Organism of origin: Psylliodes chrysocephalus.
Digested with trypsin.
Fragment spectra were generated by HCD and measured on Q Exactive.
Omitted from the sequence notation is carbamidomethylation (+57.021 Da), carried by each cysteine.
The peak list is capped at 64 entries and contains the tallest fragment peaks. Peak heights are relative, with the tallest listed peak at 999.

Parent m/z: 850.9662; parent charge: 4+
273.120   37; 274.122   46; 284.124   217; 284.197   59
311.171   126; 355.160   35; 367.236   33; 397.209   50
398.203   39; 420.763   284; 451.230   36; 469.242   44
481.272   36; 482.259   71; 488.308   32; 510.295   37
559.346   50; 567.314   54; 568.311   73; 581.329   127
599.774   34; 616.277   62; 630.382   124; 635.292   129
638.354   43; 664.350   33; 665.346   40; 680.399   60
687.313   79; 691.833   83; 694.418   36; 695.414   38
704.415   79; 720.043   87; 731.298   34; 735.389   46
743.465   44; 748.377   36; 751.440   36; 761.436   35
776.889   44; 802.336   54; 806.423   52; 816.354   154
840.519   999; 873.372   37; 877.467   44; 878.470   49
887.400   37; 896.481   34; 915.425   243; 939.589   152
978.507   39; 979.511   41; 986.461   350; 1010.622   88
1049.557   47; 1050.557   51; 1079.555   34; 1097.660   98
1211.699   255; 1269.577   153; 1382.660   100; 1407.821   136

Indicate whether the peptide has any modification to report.
No modification to report.

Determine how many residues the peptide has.
Length: 34 residues.

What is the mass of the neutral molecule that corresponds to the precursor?
3399.836 Da. Working: subtract the proton mass 1.00728 from the m/z, then multiply by 4.

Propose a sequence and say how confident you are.
ALAECAAEVAPDALIGIITNPVNSAVPIAAEVLK, probability 99%

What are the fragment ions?
840.519 → y8+
986.461 → b10+
420.763 → y8++
1211.699 → y12+
915.425 → b9+
284.124 → internal APD
816.354 → b8+
1269.577 → b13+
939.589 → y9+
1407.821 → y14+
581.329 → internal PIAAEV
311.171 → internal NPV
630.382 → y6+
1382.660 → b14+
1097.660 → y11+
1010.622 → y10+
687.313 → b7+
704.415 → y14++
568.311 → internal PVNSAV
482.259 → internal PIAAE
616.277 → b6+
284.197 → internal LIG
567.314 → internal PDALIG
559.346 → y5+
397.209 → internal EVAP
743.465 → y7+
469.242 → internal PVNSA
398.203 → internal PVNS
695.414 → y14-H2O++
273.120 → internal NSA
510.295 → internal PDALI
355.160 → internal APDA
761.436 → y15++
488.308 → y4+

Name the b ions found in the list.
b6, b7, b8, b9, b10, b13 and b14.